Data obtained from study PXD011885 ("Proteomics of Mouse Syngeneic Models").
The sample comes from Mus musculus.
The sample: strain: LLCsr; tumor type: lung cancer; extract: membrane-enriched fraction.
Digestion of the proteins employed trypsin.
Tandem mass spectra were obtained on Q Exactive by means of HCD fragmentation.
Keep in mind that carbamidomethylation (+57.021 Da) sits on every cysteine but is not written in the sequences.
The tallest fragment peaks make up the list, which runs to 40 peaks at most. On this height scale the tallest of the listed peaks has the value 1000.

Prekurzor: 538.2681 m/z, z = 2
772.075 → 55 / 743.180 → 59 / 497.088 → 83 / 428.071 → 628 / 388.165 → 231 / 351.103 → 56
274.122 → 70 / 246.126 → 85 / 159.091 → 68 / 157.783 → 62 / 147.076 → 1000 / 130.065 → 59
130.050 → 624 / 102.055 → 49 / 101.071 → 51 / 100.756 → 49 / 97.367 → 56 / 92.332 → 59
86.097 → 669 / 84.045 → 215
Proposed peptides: {"CLNIEWIQ": "90%"}
Formula: C48H74N12O14S
Monoisotopic mass: 1074.5168 Da
Precursor error: +4.5 ppm
Bonds covered: 3 of 7
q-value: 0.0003
Precursor neutral mass: 1074.522 Da
Stretches of unproven order: C1-L2, I4-I7
Labelled peaks: 147.08: y1, 86.10: Imm-L/I, 130.05: y1-NH3, 388.17: b3, 84.05: Imm-E-H2O, 246.13: a2, 274.12: b2, 159.09: Imm-W, 101.07: Imm-Q, 102.06: Imm-E